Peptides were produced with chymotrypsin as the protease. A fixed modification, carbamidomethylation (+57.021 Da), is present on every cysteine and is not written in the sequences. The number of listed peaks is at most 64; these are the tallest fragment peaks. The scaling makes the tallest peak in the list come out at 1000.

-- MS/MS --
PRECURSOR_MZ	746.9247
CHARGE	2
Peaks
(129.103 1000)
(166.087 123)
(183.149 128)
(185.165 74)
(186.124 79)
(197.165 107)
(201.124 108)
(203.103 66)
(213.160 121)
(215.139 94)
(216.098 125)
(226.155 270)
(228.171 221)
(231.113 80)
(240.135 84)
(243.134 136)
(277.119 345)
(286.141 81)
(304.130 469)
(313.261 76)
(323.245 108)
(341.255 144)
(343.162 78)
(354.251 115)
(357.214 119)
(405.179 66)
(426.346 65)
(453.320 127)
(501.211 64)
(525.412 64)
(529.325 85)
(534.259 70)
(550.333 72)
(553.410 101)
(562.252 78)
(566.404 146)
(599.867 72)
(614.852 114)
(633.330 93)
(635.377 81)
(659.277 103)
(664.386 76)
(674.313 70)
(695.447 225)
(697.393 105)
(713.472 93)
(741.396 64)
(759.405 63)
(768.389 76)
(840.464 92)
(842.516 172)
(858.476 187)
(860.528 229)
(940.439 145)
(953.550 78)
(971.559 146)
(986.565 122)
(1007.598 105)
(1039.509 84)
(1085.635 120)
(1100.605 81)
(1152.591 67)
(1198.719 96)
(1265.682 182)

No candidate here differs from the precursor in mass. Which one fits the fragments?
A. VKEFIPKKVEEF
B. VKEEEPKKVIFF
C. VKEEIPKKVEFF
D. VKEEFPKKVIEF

Final answer: D, VKEEFPKKVIEF. In terms of matched b and y ions, the counts are 10 for A, 8 for B, 8 for C and 15 for D.

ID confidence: 0.99
Identified fragments: 166.09 [y1 +F] | 635.38 [y5] | 860.53 [y7 +PK] | 1007.60 [y8 +F] | 1265.68 [y10 +EE] | 697.39 [y11²⁺ +K] | 228.17 [b2 +VK] | 357.21 [b3 +E] | 633.33 [b5 +EF] | 858.48 [b7 +PK] | 986.57 [b8 +K] | 1085.64 [b9 +V] | 1198.72 [b10 +I] | 599.87 [b10²⁺] | 664.39 [b11²⁺ +E] | 277.12 [y2-H2O] | 842.52 [y7-H2O] | 840.46 [b7-H2O] | 341.26 [internal KVI] | 354.25 [internal PKK] | 453.32 [internal PKKV] | 534.26 [internal KEEF] | 566.40 [internal PKKVI] | 695.45 [internal PKKVIE]